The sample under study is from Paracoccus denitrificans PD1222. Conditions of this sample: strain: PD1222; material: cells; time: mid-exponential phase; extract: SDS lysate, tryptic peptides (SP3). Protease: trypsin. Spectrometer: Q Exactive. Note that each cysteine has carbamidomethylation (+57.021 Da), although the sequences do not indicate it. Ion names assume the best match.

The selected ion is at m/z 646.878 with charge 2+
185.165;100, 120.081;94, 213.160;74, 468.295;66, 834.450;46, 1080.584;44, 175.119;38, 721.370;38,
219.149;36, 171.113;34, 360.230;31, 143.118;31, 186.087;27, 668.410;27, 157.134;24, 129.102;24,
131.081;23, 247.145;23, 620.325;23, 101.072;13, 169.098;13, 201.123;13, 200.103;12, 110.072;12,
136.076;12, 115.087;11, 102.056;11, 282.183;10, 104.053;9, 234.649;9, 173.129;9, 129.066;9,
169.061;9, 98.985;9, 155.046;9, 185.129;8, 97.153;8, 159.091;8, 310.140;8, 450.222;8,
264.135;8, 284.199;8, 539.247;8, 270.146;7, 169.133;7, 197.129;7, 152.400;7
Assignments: 450.222 = y4, 620.325 = y6, 721.370 = y7, 834.450 = y8, 1080.584 = y10, 213.160 = b2, 360.230 = b3, 129.102 = y1-H2O, 185.165 = a2, 143.118 = GL-CO internal, 171.113 = GL internal, 173.129 = LS-CO internal, 201.123 = LS internal, 219.149 = VF-CO internal, 247.145 = VF internal, 102.056 = imm. E, 120.081 = imm. F
Potential peptides:
1. IVFVITGLSSEK - 0.99
Intensity explained: 60% | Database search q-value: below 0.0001 | From protein: serine-type D-Ala-D-Ala carboxypeptidase (Pden_2143, A1B3Z1) | Residues: 243-254 | Taxon: Paracoccus denitrificans